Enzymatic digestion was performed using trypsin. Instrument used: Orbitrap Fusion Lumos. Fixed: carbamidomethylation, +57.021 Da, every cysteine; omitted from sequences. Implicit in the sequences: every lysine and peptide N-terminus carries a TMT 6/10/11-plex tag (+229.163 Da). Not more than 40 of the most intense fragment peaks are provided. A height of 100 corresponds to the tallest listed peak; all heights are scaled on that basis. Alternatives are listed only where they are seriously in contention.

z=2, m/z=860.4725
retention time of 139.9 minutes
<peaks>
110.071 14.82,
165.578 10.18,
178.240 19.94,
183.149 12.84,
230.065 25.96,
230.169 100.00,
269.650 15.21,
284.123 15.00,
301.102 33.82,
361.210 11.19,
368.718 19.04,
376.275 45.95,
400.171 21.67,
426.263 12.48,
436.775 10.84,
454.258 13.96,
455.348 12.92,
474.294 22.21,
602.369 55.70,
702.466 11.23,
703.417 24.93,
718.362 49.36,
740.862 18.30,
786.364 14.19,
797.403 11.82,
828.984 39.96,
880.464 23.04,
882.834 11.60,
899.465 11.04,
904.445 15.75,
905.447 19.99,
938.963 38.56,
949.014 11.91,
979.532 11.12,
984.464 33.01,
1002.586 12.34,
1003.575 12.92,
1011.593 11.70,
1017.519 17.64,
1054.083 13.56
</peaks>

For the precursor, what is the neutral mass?
The value is 1718.930 Da, the product of (m/z − 1.00728) and 2.

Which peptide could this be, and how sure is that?
MLEDWITPEK
Posterior probability: 99%

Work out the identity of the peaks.
y1 = 376.275, y3 = 602.369, y4 = 703.417, y6 = 1002.586, b1 = 361.210, b2 = 474.294, b4 = 718.362, b5 = 904.445, b6 = 1017.519, tag ion = 230.169

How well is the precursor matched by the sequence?
Against the calculated m/z of 860.4732, the error is -0.8 ppm.

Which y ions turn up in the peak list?
y1, y3, y4 and y6.

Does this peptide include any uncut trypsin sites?
There are none.